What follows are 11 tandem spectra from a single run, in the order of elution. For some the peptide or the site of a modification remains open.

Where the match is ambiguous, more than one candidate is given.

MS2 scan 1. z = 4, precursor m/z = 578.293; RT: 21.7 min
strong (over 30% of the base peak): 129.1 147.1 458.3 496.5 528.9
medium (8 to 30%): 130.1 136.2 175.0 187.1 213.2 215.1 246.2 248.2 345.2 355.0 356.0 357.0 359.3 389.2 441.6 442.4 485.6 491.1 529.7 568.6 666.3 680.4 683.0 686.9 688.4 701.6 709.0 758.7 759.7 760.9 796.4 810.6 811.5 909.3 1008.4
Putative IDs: no reliable match

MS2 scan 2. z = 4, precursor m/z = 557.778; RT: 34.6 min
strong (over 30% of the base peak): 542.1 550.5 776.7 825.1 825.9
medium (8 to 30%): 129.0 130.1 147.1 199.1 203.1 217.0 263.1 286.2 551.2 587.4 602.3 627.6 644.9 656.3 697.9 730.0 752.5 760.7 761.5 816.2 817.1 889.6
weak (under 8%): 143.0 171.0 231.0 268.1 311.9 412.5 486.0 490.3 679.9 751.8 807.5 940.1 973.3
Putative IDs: unknown

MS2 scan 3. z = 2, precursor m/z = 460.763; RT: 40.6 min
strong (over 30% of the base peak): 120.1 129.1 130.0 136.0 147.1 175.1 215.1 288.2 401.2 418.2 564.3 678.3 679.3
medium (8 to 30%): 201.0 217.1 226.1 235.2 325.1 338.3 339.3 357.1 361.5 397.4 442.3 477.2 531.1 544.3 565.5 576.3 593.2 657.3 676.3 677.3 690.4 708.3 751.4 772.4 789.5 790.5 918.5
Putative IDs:
  EINYILR | 90%
Peaks accounted for: 136.0: Y immonium | 175.1: y(1) | 215.1: a(2) | 226.1: b(2)-NH3 | 288.2: y(2) | 357.1: b(3) | 401.2: y(3) | 564.3: y(4) | 678.3: y(5)

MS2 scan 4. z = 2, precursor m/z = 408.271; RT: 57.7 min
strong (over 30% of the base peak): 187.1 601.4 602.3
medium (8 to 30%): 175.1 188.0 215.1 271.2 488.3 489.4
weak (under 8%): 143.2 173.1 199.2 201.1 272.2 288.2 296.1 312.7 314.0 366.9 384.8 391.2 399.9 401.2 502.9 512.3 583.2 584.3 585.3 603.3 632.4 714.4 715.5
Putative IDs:
  TLLSILR | 95%
Peaks accounted for: 175.1: y(1) | 187.1: a(2) | 215.1: b(2) | 271.2: y(2)-NH3 | 288.2: y(2) | 401.2: y(3) | 488.3: y(4) | 489.4: y(4) isotope | 584.3: y(5)-NH3 | 585.3: y(5)-NH3 isotope | 601.4: y(5) | 714.4: y(6)

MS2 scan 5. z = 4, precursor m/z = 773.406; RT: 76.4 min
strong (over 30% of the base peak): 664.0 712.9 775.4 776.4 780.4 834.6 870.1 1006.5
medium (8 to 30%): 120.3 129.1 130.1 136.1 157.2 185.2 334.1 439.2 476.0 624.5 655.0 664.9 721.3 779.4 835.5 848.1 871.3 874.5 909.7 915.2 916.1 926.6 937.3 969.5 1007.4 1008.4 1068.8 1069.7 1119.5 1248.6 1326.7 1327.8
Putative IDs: no peptide assigned

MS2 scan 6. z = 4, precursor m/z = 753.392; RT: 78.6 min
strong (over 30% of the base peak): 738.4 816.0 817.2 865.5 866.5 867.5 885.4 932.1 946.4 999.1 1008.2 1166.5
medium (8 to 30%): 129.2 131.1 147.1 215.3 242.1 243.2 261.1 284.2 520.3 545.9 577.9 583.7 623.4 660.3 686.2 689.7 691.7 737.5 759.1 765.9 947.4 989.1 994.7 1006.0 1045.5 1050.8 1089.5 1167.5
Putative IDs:
  LQVEHTVTEEITDVDLVHAQIHVAEGK | 35%
Peaks accounted for: 129.2: y(1)-H2O | 147.1: y(1) | 242.1: b(2) | 583.7: b(10)²⁺ | 623.4: y(6)-NH3 | 816.0: y(15)²⁺ | 866.5: y(16)²⁺ | 1089.5: y(10) | 1166.5: b(10) | 1167.5: b(10) isotope

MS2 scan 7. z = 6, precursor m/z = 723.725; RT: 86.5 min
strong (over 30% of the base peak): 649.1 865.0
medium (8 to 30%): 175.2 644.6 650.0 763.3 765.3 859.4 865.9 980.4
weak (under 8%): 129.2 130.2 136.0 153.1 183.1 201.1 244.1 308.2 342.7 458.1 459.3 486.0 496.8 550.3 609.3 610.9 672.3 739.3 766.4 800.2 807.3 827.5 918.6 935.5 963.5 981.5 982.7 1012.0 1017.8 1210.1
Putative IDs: none found

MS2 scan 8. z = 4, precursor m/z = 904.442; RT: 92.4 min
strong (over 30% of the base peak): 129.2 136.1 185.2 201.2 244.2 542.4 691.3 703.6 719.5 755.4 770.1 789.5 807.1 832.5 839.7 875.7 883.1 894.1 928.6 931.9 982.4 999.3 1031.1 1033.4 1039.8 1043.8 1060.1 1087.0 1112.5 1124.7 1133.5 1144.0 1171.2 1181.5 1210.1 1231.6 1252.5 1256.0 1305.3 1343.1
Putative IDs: no reliable match

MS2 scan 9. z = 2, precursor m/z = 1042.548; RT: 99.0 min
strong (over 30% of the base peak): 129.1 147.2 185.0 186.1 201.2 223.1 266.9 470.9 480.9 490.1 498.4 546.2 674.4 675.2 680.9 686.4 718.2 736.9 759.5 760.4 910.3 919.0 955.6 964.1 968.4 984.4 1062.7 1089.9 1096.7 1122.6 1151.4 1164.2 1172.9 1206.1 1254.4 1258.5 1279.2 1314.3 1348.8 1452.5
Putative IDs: not identified

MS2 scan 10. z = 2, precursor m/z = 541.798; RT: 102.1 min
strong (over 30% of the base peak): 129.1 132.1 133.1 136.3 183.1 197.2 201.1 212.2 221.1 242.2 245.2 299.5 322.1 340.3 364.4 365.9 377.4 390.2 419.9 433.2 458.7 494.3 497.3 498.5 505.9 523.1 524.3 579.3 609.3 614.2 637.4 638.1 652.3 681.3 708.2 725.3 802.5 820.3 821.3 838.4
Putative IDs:
  QTFGYGALLL | 80%
Peaks accounted for: 132.1: y(1) | 136.3: Y immonium | 245.2: y(2) | 340.3: y(3)-H2O | 725.3: b(7) | 838.4: b(8)

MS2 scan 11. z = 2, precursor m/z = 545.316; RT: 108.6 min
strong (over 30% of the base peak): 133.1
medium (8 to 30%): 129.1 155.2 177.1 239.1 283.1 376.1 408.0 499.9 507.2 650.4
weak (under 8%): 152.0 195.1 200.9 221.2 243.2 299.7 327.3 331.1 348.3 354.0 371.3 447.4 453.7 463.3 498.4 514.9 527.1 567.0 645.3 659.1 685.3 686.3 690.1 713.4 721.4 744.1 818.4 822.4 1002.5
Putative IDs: no peptide assigned

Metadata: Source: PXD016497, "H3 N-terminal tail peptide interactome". Source organism: Xenopus laevis. Recorded for this sample: material: egg extract; extract: biotinylated H3.3 N-terminal tail peptide pull-down, streptavidin beads. The protease here was trypsin. Peptides were fragmented with HCD and the spectra were recorded on Orbitrap Fusion. The fragment scans are low resolution (about ±0.5 m/z).